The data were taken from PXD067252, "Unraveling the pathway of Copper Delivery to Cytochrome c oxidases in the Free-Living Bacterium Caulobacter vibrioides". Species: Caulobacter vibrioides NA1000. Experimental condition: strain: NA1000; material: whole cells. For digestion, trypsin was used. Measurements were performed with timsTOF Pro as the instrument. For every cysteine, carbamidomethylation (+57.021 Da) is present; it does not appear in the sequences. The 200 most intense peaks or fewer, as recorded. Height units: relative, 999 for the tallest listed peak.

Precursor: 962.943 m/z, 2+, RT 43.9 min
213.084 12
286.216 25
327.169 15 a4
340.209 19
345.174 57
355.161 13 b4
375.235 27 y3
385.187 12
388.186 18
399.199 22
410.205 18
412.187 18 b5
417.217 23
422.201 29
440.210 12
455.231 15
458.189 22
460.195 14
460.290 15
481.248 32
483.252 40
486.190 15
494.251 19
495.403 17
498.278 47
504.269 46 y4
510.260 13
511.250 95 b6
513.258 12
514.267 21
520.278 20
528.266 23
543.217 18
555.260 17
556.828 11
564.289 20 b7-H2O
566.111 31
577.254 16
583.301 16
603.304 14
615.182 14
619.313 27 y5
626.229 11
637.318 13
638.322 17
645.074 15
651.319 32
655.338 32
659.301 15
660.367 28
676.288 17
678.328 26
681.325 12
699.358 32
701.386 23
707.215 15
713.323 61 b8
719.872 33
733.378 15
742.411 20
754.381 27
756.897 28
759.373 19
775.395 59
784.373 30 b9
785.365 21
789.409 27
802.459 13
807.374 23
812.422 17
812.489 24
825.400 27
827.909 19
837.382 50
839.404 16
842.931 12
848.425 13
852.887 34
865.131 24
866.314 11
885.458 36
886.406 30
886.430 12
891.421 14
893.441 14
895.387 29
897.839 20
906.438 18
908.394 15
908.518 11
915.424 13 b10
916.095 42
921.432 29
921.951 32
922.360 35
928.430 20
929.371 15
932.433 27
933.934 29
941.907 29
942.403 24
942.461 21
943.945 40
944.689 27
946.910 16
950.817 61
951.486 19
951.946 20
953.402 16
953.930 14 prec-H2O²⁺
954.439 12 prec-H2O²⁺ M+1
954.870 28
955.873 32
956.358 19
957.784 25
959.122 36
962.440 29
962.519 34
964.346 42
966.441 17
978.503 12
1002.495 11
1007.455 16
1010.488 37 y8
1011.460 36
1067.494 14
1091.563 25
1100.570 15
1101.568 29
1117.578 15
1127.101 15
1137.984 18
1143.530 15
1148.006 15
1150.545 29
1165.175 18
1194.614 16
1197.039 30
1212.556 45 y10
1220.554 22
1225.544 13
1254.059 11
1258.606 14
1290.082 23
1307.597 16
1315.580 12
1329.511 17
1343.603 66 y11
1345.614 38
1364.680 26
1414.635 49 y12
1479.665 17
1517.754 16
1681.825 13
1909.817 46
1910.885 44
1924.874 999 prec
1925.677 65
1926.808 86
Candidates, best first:
#1 APDAGVAMAMYN[+0.9840]LDESIR [0.85]
Modifications: deamidation on N12; Calculated mass: 1923.8706 Da; Explained intensity: 33%; Backbone bonds with an ion: 10 of 17; Protein match: Isocitrate dehydrogenase [NADP] (CCNA_02607, A0A0H3C9I5); Residues: 171-188; Neutral mass: 1923.871 Da; Order taken from the database: A1-A4, Y11-L13, S16-R18